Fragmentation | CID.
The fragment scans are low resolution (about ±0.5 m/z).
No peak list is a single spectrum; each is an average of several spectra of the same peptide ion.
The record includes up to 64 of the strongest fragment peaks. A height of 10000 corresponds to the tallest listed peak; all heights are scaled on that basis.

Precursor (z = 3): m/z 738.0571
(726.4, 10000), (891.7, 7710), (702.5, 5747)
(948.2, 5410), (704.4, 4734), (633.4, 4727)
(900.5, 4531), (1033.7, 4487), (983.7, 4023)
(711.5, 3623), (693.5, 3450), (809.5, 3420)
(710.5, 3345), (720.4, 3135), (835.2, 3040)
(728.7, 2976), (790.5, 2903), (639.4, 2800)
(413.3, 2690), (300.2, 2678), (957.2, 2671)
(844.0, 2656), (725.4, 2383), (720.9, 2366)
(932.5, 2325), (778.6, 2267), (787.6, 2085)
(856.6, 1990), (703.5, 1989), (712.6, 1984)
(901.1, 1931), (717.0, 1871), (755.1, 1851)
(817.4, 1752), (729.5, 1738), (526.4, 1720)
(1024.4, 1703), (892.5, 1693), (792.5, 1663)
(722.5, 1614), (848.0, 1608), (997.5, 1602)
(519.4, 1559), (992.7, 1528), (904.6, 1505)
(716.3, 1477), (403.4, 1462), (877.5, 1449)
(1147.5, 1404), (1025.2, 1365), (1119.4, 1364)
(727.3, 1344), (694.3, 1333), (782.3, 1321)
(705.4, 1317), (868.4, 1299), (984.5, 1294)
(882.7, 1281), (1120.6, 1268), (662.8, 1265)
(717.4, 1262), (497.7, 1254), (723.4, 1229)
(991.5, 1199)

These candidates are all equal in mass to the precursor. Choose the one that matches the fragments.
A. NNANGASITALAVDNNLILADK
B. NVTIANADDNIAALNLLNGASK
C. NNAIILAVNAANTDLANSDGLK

Choice C, NNAIILAVNAANTDLANSDGLK. Matched b and y ion counts: 5 for A, 2 for B and 19 for C.

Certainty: 0.99
Peak identities: y5 = 519.4, y6 = 633.4, y7 = 704.4, y8 = 817.4, y9 = 932.5, y14(2+) = 702.5, y16(2+) = 787.6, y17(2+) = 844.0, y18(2+) = 900.5, y19(2+) = 957.2, y20(2+) = 992.7, b3 = 300.2, b4 = 413.3, b5 = 526.4, b6 = 639.4, b7 = 710.5, b8 = 809.5, b15(2+) = 755.1, b16(2+) = 790.5, b8-NH3 = 792.5, b7-NH3 or y14-H2O(2+) = 693.5, b21(2+) or y10 = 1033.7, y7 13C = 705.4